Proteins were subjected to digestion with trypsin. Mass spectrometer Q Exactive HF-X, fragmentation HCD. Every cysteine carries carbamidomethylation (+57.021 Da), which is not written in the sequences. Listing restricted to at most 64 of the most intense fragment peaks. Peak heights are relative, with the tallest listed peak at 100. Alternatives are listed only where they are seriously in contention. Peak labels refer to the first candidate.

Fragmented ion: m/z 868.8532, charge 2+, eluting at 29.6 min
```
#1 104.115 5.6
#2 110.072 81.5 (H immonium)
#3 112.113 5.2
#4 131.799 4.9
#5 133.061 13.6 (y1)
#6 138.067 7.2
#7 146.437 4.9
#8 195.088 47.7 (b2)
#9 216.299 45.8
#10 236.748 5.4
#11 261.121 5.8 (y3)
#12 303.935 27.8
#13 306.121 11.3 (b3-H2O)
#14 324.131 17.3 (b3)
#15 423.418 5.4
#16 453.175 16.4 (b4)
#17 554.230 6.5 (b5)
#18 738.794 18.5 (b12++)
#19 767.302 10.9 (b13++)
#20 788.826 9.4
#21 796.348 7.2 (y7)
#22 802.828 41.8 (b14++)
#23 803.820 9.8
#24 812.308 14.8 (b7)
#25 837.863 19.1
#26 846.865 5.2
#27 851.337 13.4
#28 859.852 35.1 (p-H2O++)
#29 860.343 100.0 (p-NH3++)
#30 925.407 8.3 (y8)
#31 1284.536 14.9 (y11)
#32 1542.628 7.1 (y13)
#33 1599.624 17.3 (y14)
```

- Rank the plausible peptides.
  HGEETEEERSYEGAN (99%)

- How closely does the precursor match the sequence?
  Theoretical m/z 868.8534; mass error -0.2 ppm.